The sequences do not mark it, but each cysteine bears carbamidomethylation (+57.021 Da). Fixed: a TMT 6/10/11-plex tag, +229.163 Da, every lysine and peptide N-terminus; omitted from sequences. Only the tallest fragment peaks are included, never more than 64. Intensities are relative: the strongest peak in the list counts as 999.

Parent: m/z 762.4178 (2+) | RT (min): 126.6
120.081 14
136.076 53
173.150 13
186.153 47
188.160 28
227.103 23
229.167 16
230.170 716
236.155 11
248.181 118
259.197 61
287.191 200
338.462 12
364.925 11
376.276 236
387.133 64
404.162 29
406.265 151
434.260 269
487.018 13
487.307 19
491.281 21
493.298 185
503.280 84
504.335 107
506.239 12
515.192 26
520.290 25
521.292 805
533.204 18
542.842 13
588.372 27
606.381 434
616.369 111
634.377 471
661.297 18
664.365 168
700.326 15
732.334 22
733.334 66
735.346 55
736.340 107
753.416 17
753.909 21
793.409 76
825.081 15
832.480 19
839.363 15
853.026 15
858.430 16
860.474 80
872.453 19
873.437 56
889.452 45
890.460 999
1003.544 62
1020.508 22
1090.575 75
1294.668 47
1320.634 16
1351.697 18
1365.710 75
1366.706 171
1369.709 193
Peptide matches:
- GFSIPECQK (very strong)
Mods: only the fixed ones
Calculated monoisotopic mass: 1522.8219 Da
Explained intensity: 80%
Bond coverage: 8 of 8
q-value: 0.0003
Species: Homo sapiens
Observed mass: 1522.821 Da
Stretches of unproven order: none
Fragment assignments: F immonium = 120.081, internal PE = 227.103, intact tag = 230.170, a1 = 259.197, b1 = 287.191, y1 = 376.276, internal PEC = 387.133, a2 = 406.265, b2 = 434.260, y2-NH3 = 487.307, a3 = 493.298, b3-H2O = 503.280, y2 = 504.335, internal PECQ = 515.192, b3 = 521.292, a4 = 606.381, b4-H2O = 616.369, b4 = 634.377, y3 = 664.365, precursor-H2O 2+ = 753.416, precursor-NH3 2+ = 753.909, y4 = 793.409, a6 = 832.480, b6 = 860.474, y5-H2O = 872.453, y5-NH3 = 873.437, y5 = 890.460, y6 = 1003.544, b7 = 1020.508, y7 = 1090.575

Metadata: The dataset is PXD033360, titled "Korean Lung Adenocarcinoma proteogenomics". The analysed material came from Homo sapiens. Recorded for this sample: material: lung tissue; clinical group: never-smoker lung adenocarcinoma without EGFR or ALK alteration; extract: tryptic peptides, high-pH reversed-phase fraction, global proteome; fraction: 5. Proteolysis: trypsin. Run on Q Exactive, fragmented with HCD.